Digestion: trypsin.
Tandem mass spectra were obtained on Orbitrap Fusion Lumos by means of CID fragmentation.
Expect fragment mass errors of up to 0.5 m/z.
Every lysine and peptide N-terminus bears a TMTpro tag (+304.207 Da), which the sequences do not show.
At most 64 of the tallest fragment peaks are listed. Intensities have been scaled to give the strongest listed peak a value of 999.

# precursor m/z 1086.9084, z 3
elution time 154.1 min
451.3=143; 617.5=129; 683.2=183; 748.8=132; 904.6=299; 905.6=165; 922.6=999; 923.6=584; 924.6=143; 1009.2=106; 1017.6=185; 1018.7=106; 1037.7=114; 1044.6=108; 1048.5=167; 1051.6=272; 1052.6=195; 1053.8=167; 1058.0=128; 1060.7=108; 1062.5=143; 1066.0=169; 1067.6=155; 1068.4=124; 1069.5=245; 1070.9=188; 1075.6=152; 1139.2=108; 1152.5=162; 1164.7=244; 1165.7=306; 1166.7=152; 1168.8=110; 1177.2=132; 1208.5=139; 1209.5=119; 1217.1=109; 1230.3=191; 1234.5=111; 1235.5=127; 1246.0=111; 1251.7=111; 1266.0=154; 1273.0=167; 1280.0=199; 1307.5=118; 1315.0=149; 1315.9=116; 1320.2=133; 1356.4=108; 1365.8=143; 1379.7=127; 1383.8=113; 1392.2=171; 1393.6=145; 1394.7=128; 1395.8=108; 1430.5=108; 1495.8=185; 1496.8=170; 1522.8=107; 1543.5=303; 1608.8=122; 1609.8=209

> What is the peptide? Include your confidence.
#1 VQSGLDLFSMLLEQNDLEPGHTELLR [90%]

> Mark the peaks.
* 922.6 = y8
* 1051.6 = y9
* 1393.6 = y12
* 1235.5 = y21²⁺
* 904.6 = b6
* 1017.6 = b7
* 1251.7 = b9
* 1495.8 = b11
* 1315.0 = b21²⁺
* 1356.4 = b22-H2O²⁺
* 1048.5 = y18²⁺ or b16²⁺
* 1164.7 = y10 or b8
* 905.6 = b6+i
* 923.6 = y8+i
* 1018.7 = b7+i
* 1052.6 = y9+i
* 1394.7 = y12+i
* 1496.8 = b11+i

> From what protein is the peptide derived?
FAS-associated death domain protein (FADD, Q13158), residues 39 to 64.